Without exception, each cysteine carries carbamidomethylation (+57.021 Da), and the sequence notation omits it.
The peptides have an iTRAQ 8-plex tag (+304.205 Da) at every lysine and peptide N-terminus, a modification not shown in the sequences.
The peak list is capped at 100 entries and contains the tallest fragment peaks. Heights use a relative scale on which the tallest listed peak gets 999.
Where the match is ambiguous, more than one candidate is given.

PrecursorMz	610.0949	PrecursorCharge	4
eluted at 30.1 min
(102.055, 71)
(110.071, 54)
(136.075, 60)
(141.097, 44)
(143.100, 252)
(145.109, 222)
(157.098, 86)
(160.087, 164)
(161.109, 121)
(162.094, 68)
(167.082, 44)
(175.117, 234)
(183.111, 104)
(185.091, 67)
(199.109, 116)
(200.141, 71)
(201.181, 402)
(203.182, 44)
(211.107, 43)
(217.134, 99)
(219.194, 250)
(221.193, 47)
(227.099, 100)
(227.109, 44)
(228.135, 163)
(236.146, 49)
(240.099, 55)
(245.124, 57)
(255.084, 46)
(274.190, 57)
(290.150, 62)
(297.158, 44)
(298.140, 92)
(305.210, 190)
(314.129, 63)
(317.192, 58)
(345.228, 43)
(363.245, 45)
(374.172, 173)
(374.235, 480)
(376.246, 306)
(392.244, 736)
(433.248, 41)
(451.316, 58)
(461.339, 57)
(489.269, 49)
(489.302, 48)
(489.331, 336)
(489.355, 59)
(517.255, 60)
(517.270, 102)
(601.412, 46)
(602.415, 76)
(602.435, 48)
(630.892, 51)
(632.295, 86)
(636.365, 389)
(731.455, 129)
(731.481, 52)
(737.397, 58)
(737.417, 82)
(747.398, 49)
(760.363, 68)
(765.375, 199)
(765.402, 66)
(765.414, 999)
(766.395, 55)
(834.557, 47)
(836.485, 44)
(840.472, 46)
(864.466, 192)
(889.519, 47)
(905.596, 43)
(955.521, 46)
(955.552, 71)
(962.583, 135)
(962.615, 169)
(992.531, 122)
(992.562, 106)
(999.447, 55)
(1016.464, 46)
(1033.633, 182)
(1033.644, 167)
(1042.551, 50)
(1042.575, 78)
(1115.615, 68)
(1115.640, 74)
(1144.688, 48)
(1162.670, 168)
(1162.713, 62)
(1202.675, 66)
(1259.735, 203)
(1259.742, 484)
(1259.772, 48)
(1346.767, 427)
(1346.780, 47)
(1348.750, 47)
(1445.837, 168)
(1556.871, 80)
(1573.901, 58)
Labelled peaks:
ion	m/z
E immonium	102.055
y1	175.117
y2	274.190
internal PEA	298.140
intact tag	305.210
y3-NH3++	345.228
internal PFE	374.172
b1	392.244
b2	489.302
b3	636.365
a4	737.417
b4-H2O	747.398
b4	765.414
y4	834.557
a5	836.485
b5	864.466
y5	905.596
y6	962.615
b6	992.531
y7	1033.644
y8-H2O	1144.688
y8	1162.670
y9	1259.735
y10	1346.767
y11	1445.837
y12-NH3	1556.871
y12	1573.901
Leading candidate: SPFEVQVSPEAGAQKVR, 0.99
Mods: only the fixed ones
Chemical formula: C94[13C]14H177N29[15N]2O32
Theoretical neutral mass: 2436.3586 Da
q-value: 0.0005
Protein match: Filamin-C (Flnc, Q8VHX6)
Position in protein: 560-576
Organism: Mus musculus

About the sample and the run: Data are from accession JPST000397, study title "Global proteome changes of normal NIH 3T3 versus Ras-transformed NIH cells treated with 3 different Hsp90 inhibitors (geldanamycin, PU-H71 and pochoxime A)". Taxonomy: Mus musculus. The protease here was trypsin. Measured on TripleTOF 5600.